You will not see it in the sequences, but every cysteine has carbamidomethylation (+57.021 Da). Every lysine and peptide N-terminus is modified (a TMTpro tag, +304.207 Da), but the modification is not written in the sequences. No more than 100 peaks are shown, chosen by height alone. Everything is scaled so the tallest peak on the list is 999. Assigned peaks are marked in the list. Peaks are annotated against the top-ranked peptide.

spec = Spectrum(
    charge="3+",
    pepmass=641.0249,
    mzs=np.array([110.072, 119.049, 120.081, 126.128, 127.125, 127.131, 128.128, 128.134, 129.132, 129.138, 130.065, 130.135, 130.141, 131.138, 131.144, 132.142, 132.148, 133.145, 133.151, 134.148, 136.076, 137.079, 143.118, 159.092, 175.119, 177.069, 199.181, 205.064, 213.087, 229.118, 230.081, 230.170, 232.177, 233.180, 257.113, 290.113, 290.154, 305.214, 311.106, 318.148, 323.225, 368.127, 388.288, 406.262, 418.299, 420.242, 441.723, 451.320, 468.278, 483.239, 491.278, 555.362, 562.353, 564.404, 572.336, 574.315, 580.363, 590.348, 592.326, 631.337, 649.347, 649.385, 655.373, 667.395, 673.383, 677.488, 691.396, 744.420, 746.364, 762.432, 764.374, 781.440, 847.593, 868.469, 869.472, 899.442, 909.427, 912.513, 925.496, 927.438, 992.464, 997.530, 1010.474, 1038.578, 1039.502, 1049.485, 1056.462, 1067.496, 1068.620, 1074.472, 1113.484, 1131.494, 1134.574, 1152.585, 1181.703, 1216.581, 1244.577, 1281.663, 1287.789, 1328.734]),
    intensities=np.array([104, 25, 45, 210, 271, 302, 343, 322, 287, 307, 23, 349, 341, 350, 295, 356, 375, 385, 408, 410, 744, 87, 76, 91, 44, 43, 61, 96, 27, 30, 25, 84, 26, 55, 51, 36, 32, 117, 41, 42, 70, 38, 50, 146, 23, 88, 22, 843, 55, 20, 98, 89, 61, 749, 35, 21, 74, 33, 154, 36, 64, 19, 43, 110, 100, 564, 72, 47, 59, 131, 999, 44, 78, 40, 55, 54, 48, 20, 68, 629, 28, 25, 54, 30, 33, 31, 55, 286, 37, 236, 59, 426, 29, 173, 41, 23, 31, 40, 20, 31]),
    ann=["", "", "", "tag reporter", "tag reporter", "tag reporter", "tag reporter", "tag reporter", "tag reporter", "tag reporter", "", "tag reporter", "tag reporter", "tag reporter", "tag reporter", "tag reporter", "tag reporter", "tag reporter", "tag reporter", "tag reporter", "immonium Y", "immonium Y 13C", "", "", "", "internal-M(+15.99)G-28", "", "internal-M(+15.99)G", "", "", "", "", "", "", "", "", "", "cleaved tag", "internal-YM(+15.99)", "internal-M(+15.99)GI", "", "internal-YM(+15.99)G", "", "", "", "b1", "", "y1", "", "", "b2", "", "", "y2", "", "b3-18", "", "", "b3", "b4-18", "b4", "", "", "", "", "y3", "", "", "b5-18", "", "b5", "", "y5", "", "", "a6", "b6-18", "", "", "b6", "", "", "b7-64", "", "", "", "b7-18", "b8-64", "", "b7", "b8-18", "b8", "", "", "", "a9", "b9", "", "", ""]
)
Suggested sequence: DATGDYM(+15.99)GIILK
Match confidence: secure
PTMs: oxidation on M7
Elemental formula: C73[13C]14H143N15[15N]4O26S
Theoretical neutral mass: 1920.0523 Da
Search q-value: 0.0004
Protein match: Laminin subunit alpha-5 (LOC103055002, A0A9F2R8Z5)
Protein positions: 1139-1150
Species: Python bivittatus
Residues whose order the peaks leave open: none

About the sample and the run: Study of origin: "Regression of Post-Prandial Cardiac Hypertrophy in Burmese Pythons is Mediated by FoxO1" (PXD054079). Sample source (organism): Python bivittatus. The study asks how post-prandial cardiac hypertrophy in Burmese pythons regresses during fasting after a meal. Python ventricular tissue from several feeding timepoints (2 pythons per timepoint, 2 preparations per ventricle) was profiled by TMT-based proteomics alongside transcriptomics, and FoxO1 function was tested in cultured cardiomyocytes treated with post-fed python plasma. Digestion: trypsin. Acquisition was done on Q Exactive HF-X. Fragments with a clear isotope pattern were recalculated as singly charged ions.